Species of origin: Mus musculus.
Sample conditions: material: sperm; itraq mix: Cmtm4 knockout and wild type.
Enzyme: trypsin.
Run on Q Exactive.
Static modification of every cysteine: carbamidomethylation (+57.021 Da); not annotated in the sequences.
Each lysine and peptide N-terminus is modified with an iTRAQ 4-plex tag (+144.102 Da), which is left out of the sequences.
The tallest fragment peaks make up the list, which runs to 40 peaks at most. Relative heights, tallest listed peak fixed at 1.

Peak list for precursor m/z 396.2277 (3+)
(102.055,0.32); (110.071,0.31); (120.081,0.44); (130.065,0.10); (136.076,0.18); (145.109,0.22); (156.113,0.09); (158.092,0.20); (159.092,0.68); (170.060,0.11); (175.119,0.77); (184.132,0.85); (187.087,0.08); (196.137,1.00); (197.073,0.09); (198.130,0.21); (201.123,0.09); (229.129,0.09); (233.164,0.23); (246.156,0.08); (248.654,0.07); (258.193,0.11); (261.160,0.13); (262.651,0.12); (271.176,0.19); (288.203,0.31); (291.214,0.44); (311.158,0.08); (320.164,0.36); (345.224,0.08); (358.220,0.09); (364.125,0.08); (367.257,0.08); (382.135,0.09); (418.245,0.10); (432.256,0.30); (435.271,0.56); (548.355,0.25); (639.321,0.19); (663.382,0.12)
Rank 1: LHEDIFLR, confident
Modified residues: only the fixed ones; Error: -1.3 ppm; Explained intensity: 55%; Bond coverage: 7 of 7; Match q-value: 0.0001; From protein: Aminoacylase-1 (Acy1, Q99JW2); Location: 379-386; Species: Mus musculus
Assigned peaks: 102.055 is E immonium, 110.071 is H immonium, 120.081 is F immonium, 145.109 is whole tag, 158.092 is y1-NH3, 175.119 is y1, 198.130 is b2^2+, 233.164 is int(IF-CO), 258.193 is b1, 261.160 is int(IF), 262.651 is b3^2+, 271.176 is y2-NH3, 288.203 is y2, 311.158 is b4-H2O^2+, 320.164 is b4^2+, 364.125 is int(HED-H2O), 367.257 is a2, 382.135 is int(HED), 418.245 is y3-NH3, 435.271 is y3, 548.355 is y4, 639.321 is b4, 663.382 is y5